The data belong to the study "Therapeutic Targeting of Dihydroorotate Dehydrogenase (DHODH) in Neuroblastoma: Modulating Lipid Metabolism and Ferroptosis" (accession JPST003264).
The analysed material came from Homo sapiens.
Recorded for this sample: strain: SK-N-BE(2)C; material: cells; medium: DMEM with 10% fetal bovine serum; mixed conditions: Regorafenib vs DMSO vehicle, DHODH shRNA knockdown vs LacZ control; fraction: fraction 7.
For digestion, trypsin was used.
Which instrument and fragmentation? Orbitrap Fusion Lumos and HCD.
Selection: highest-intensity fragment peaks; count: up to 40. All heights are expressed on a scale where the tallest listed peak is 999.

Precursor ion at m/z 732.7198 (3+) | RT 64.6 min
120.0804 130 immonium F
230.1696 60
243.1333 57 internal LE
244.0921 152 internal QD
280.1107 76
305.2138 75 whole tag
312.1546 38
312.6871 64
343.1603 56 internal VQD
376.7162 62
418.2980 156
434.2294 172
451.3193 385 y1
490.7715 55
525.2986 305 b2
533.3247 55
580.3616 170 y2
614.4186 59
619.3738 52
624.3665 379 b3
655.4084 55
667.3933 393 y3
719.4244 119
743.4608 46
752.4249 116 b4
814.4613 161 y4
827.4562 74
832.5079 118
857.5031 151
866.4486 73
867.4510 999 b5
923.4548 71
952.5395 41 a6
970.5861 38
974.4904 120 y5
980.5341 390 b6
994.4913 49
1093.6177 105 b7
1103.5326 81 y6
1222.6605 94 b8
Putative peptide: [TMTpro]-GYVQDLLEC[Carbamidomethyl]FSEK[TMTpro] [confident, 99%]
Modified residues: a TMTpro tag on the N-terminus, carbamidomethylation on C9 and a TMTpro tag on K13; Chemical formula: C86[13C]14H156N18[15N]4O30S; Bonds covered: 11 of 12; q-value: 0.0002; Organism: Homo sapiens; Stretches of unproven order: G1-Y2